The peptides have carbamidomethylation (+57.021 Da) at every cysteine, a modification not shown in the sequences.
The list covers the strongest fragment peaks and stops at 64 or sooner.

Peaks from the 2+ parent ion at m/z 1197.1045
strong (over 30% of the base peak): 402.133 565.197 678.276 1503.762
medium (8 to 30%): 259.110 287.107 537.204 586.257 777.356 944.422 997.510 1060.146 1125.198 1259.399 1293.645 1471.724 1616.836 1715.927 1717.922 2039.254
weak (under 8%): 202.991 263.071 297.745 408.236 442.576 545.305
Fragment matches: {"y11": 1293.645, "y13": 1503.762, "y14": 1616.836, "y15": 1715.927, "b2": 287.107, "b3": 402.133, "b4": 565.197, "b5": 678.276, "b6": 777.356, "a2": 259.110, "a4": 537.204, "int PIDME": 586.257}
Proposed peptides:
1. [Delta:H(2)C(2)]-EMDYIVLPIDMETIDTLVEK	0.40

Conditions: Protease: trypsin. Precursors were fragmented using HCD.